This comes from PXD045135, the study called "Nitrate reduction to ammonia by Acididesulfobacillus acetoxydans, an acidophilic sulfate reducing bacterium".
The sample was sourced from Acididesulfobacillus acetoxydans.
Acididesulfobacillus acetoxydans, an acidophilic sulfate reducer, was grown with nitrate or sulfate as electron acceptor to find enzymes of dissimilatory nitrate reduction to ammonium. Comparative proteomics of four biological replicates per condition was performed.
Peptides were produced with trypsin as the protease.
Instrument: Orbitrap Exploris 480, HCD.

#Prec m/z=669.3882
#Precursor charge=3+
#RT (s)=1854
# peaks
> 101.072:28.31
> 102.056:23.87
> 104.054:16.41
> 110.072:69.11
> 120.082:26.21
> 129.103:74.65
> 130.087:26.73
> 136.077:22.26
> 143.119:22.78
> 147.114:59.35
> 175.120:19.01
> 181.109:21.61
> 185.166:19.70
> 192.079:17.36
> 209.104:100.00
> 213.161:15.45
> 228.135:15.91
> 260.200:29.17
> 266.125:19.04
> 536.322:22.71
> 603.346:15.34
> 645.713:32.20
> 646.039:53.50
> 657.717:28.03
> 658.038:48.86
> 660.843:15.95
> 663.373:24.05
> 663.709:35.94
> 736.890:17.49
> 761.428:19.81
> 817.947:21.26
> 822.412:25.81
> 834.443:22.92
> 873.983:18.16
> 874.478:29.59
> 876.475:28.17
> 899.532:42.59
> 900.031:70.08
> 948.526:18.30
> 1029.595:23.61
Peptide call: AHGLNSEILSIDRNILLK, 90%
PTMs: none; Calculated monoisotopic mass: 2005.1320 Da; Mass error: +5.4 ppm; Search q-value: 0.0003; Species: Acididesulfobacillus acetoxydans; Neutral mass: 2005.143 Da; Order taken from the database: L4-I8, L9-L16
Explained peaks:
102.056 imm E
110.072 imm H
129.103 y1-H2O
130.087 y1-NH3
147.114 y1
181.109 a2
209.104 b2
260.200 y2
266.125 b3
645.713 y17^3+
663.373 parent-H2O^3+
663.709 parent-NH3^3+
822.412 b8
873.983 b16^2+
874.478 b16^2+ M+1
899.532 y16^2+
900.031 y16^2+ M+1